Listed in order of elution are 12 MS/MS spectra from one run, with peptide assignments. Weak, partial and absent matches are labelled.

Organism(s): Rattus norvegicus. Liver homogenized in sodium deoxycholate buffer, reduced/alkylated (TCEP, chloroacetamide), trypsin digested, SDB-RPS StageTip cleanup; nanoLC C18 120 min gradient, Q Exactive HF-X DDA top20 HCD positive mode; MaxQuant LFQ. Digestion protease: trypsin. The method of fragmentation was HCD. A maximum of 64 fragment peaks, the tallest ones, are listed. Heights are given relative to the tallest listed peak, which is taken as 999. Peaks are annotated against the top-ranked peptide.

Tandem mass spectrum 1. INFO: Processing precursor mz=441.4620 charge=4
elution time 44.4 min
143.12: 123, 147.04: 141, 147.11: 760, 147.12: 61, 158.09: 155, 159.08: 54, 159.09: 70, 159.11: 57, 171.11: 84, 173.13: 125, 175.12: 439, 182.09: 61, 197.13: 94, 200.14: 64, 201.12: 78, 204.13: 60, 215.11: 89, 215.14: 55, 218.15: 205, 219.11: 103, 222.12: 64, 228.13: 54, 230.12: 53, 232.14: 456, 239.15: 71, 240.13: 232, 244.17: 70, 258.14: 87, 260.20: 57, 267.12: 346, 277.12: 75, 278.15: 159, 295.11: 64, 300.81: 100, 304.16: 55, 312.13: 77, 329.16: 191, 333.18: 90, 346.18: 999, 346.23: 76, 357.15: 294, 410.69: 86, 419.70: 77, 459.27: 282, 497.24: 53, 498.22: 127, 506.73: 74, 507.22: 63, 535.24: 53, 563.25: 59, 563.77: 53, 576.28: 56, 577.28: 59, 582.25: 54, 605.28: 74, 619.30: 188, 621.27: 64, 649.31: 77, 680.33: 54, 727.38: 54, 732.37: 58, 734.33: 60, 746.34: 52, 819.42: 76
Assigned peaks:
y1-NH3	158.09
internal-SI-CO	173.13
y1	175.12
internal-IN-CO	200.14
internal-SI	201.12
y2-NH3	215.11
internal-IN	228.13
y2	232.14
b2-H2O	239.15
b2-NH3	240.13
internal-KQ[+0.9840]	258.14
y3-NH3	329.16
y3	346.18
y4	459.27
b4-H2O	497.24
b4-NH3	498.22
b8-H2O++	507.22
y5	619.30
y7	819.42
Top hit: QKQ[+0.9840]EYEHSIC[+57.0215]INGR
Confidence: 45%
Alternative assignments: Q[+0.9840]KQEYEHSIC[+57.0215]INGR (prob. 30%); QKQEYEHSIC[+57.0215]INGR via the M+1 peak (prob. 10%)
Protein's organism: Rattus norvegicus

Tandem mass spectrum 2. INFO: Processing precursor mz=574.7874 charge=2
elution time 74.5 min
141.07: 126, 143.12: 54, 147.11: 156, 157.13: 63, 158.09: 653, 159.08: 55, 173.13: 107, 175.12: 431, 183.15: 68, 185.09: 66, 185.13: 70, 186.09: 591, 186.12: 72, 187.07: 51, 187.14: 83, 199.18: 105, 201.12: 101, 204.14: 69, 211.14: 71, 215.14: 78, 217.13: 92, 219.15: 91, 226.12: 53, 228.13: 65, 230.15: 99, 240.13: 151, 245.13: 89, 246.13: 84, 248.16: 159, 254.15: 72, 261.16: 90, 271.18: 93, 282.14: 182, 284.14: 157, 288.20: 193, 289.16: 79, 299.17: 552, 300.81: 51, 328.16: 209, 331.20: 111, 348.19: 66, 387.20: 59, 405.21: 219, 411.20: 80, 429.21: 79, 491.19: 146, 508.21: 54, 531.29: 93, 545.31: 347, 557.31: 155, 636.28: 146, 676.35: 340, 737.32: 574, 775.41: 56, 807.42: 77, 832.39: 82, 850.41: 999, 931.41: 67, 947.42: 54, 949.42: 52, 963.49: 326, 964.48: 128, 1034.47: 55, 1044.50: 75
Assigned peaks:
internal-AI-CO	157.13
a2	158.09
y1	175.12
internal-AI	185.13
b2	186.09
internal-LT-CO	187.14
internal-LT	215.14
a3	271.18
b3-NH3	282.14
b3	299.17
y3-NH3	491.19
y3	508.21
y4	636.28
y5	737.32
y6	850.41
y7	963.49
Top hit: NAILTQW[+31.9898]DR
Confidence: 90%
Modified residues: dioxidation on W7
Intensity explained: 50%

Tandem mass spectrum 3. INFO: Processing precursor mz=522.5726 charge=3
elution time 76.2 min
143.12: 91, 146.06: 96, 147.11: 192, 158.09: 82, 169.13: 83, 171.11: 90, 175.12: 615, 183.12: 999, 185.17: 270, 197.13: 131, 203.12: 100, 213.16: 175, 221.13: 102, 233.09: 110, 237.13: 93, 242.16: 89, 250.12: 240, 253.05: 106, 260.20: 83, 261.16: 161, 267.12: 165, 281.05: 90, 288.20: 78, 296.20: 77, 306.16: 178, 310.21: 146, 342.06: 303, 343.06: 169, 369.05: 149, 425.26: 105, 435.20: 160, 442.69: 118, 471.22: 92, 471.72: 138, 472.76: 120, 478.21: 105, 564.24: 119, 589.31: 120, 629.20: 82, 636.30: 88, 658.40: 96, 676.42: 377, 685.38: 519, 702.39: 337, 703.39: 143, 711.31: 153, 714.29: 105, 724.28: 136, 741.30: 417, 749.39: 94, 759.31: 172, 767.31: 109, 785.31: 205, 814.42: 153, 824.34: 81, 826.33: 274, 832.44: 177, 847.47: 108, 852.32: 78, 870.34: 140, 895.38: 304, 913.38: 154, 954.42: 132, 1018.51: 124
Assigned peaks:
a2	143.12
y1-NH3	158.09
b2	171.11
y1	175.12
y2	288.20
y3	425.26
y5	685.38
y6	814.42
y8	1018.51
Top hit: IGGC[+57.0215]C[+57.0215]GFEPYHIR
Confidence: 99%
Modified residues: carbamidomethylation on C4 and carbamidomethylation on C5
Intensity explained: 17%
Termini: one end was not made by the enzyme

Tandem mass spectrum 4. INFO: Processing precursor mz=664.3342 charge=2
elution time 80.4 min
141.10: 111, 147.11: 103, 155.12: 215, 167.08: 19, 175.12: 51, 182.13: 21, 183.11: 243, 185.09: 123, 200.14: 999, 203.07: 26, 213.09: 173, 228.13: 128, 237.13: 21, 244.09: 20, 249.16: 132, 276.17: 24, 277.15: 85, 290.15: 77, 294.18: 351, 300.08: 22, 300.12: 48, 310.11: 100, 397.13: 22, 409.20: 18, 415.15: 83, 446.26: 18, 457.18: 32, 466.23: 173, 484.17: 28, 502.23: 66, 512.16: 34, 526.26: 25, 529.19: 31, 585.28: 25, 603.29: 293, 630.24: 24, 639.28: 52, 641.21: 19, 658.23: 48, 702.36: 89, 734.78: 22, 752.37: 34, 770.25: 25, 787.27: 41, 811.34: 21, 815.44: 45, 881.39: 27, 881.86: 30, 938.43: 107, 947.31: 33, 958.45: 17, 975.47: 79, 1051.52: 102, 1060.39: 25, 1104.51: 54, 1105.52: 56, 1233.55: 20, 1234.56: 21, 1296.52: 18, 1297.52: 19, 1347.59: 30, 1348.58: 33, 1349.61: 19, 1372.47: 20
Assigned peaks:
y1	175.12
a2	249.16
b2	277.15
y2	290.15
y4	502.23
y9++	526.26
y5	639.28
y6	752.37
y8	938.43
y9	1051.52
Top hit: YIIGELHPDDR
Confidence: 90%
Modified residues: none
Intensity explained: 14%
Termini: one end was not made by the enzyme

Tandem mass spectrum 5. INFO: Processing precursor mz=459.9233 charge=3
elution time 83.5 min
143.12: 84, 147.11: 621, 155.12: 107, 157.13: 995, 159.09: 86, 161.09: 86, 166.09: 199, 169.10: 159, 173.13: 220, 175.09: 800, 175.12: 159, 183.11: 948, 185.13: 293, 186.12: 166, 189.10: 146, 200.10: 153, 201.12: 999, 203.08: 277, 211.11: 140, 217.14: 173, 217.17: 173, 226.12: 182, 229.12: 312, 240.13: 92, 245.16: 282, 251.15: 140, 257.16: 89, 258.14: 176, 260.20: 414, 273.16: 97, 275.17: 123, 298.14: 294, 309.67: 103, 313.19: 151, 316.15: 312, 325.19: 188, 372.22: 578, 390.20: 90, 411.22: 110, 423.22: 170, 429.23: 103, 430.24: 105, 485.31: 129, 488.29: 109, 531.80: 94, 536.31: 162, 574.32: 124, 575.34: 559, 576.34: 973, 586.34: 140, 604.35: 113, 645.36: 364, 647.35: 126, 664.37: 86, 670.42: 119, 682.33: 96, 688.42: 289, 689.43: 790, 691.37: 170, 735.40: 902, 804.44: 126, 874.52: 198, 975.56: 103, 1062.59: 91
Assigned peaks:
y1	147.11
a2	175.09
b2	203.08
y2-H2O	257.16
y2-NH3	258.14
y2	275.17
y3	372.22
y4	485.31
y8++	488.29
y9++	531.80
y5	670.42
y7	874.52
y8	975.56
y9	1062.59
Top hit: AMLSTGFK[+57.0215]IPQK
Confidence: 90%
Modified residues: carbamidomethylation on K8
Intensity explained: 21%
Protein's organism: Rattus norvegicus

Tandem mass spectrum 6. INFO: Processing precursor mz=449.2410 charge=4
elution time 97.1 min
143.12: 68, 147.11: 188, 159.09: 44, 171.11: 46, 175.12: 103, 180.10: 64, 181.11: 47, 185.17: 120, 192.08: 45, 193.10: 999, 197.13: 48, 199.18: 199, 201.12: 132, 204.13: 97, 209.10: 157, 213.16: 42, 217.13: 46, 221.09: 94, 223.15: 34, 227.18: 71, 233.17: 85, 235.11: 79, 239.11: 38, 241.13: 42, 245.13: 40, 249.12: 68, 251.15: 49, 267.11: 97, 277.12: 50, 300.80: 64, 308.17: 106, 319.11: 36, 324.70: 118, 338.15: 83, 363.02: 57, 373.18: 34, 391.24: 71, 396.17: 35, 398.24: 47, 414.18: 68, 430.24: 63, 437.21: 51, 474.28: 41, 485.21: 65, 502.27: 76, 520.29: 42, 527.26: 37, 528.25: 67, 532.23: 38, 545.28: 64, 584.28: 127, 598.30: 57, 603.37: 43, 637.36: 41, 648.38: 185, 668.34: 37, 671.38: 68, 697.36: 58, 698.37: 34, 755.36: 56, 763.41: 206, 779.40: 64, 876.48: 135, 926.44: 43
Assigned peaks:
y1	147.11
a2	193.10
b2	221.09
internal-VAH	308.17
y5++	324.70
internal-AHE	338.15
b4-H2O	373.18
y3	391.24
internal-HEF-H2O	396.17
internal-HEF	414.18
y7-NH3++	430.24
internal-VAHE	437.21
internal-AHEF	485.21
internal-HEFI	527.26
b5	528.25
y5	648.38
y6	763.41
y7	876.48
Top hit: GYVAHEFILDTRPFK via the M+1 peak
Confidence: 99%
Modified residues: none
Intensity explained: 46%

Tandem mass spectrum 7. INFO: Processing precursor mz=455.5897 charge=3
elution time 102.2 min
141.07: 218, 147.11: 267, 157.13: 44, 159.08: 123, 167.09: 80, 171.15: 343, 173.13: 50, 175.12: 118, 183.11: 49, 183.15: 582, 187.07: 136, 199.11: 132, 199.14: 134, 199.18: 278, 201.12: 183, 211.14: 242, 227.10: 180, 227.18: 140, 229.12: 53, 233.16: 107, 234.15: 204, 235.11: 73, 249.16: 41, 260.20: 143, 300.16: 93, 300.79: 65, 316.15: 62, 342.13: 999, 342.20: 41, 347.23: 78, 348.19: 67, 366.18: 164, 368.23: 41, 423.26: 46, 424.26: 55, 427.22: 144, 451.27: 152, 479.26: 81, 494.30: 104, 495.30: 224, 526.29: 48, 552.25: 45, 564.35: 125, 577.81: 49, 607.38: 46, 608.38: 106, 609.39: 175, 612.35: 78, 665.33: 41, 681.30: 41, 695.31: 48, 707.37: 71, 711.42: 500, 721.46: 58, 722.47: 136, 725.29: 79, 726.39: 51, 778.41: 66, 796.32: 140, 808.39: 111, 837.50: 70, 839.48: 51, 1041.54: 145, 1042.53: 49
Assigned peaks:
y1	147.11
a2	183.15
b2	211.14
y2	234.15
internal-LSD	316.15
y3	347.23
b5	526.29
y10++	577.81
y5	612.35
y6	726.39
y7	839.48
y9	1041.54
Top hit: PLLSDLNHQISK
Confidence: 99%
Modified residues: none
Intensity explained: 21%
Protein's organism: Rattus norvegicus
Termini: one end was not made by the enzyme

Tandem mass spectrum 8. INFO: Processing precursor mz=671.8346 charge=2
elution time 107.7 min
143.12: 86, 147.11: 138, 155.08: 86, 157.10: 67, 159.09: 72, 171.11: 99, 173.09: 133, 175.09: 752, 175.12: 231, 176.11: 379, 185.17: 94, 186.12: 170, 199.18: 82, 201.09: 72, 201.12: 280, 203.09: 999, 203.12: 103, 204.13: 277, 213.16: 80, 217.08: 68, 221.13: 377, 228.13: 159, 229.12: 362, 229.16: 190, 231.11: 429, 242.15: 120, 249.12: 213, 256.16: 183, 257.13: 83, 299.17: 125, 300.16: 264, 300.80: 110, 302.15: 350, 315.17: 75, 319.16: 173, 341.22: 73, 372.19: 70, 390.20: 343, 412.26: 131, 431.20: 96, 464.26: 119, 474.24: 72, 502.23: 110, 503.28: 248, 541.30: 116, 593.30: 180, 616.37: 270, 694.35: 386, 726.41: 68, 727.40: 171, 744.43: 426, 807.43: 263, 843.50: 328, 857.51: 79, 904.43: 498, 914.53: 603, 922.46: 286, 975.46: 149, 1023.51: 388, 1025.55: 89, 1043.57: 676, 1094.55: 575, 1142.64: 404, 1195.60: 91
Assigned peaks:
y1	175.12
a2	221.13
b2-H2O	231.11
b2	249.12
b3-H2O	302.15
y4	464.26
y5	593.30
y6	694.35
y7	807.43
y8	922.46
y9	1023.51
y10	1094.55
y11	1195.60
Top hit: FTATDLTEFAAR
Confidence: 99%
Modified residues: none
Intensity explained: 26%
Protein's organism: Rattus norvegicus
Termini: one end was not made by the enzyme

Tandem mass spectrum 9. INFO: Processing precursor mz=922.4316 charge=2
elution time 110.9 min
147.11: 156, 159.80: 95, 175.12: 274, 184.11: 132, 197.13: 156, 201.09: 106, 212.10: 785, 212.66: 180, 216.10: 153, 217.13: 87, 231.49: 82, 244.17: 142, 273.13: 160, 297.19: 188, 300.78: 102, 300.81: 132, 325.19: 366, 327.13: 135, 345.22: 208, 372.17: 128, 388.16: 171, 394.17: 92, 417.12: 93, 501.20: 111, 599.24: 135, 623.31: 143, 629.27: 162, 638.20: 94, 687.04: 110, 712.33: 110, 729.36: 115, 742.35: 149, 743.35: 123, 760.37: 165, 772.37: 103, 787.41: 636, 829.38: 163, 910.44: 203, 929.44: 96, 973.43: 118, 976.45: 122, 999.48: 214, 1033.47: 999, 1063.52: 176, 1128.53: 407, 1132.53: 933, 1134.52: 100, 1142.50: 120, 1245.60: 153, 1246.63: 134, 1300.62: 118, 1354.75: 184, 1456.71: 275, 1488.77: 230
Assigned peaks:
y1	175.12
b2	273.13
internal-PNI	325.19
internal-DPN	327.13
y3	345.22
b3	388.16
b5	599.24
y5	623.31
b6	712.33
y6-H2O	742.35
y6-NH3	743.35
y6	760.37
y8	976.45
y9	1033.47
y10	1132.53
y13	1456.71
Top hit: [+27.9949]-IMDPNIVGSEHYDVAR
Confidence: 85%
Alternative assignments: none of these (prob. 15%)
Modified residues: formylation on the N-terminus
Intensity explained: 41%

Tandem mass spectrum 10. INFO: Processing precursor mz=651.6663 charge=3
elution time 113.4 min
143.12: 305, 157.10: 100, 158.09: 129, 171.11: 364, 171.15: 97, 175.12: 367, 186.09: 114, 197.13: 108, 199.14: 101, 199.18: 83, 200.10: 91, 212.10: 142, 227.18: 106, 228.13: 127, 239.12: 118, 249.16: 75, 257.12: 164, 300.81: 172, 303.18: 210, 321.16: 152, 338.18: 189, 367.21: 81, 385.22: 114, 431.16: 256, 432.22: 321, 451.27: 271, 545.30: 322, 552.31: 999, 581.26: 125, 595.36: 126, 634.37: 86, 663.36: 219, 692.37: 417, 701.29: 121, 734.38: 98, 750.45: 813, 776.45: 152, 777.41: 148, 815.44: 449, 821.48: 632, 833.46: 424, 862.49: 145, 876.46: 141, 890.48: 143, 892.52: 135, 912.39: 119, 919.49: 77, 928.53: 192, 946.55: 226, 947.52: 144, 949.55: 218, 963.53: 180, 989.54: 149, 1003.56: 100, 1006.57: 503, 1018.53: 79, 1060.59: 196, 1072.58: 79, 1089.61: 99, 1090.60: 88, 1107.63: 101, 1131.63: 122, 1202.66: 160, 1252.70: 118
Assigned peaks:
b2	157.10
y3-H2O	367.21
y3	385.22
y5	595.36
y6-H2O	634.37
b6	701.29
y7	815.44
b8	912.39
y8	928.53
y11	1252.70
Top hit: VGNPW[+31.9898]DPNILYGPLHTK
Confidence: 30%
Alternative assignments: none of these (prob. 70%)

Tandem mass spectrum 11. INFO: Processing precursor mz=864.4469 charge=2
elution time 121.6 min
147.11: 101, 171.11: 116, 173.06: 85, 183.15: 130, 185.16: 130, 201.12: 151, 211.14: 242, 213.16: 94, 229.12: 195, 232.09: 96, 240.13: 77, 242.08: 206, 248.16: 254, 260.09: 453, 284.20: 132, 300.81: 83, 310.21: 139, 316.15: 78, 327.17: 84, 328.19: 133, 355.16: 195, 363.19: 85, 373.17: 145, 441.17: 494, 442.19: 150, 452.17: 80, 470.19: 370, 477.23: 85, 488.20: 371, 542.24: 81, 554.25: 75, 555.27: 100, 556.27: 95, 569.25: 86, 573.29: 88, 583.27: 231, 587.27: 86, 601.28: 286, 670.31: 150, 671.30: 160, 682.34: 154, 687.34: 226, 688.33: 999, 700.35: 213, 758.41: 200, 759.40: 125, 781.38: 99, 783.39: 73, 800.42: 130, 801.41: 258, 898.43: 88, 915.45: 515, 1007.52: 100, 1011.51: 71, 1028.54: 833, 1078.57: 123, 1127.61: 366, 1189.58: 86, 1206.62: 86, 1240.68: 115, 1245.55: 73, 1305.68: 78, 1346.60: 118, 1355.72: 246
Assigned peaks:
y1	147.11
b2	173.06
internal-LP-CO	183.15
internal-LV-CO	185.16
internal-SI	201.12
internal-LP	211.14
internal-LV	213.16
internal-ID	229.12
a3	232.09
b3-H2O	242.08
y2	248.16
b3	260.09
internal-SID	316.15
internal-DLV	328.19
b4-H2O	355.16
y3	363.19
b4	373.17
internal-PNNN[+0.9840]	441.17
b5-H2O	470.19
y4	477.23
b5	488.20
a6	573.29
b6-H2O	583.27
b6	601.28
y6-H2O	670.31
y6-NH3	671.30
b7-H2O	682.34
y6	688.33
b7	700.35
y7	801.41
y8-NH3	898.43
y8	915.45
y9-NH3	1011.51
y9	1028.54
y10	1127.61
y11	1240.68
y12	1355.72
Top hit: DGSIDLVINLPNNN[+0.9840]TK
Confidence: 95%
Modified residues: deamidation on N14
Intensity explained: 75%
Protein's organism: Rattus norvegicus

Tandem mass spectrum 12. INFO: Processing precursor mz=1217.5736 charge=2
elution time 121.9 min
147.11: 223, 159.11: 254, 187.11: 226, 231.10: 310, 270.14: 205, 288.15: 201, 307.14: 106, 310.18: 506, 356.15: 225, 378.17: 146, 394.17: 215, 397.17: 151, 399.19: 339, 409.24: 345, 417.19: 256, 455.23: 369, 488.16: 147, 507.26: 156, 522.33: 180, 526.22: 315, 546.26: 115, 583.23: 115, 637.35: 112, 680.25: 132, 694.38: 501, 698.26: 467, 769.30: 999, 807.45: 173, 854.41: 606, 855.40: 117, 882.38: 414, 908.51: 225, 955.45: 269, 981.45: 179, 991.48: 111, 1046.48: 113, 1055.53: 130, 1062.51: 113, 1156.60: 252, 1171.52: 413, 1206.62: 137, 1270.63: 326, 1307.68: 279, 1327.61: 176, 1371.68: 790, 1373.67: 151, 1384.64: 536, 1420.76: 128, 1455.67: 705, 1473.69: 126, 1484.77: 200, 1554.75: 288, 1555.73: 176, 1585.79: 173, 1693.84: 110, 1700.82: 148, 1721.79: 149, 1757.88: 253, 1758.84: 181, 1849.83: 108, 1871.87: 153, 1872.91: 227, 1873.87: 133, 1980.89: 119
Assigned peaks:
b4	356.15
b5	455.23
y16-H2O++	981.45
b10-NH3	1046.48
y11	1371.68
y12-NH3	1455.67
Top hit: [+26.0157]-AGSNVMQTFTFYASEDKLENR
Confidence: 20%
Alternative assignments: THWNLLPEDAHSDLGRESNSR (prob. 5%); none of these (prob. 75%)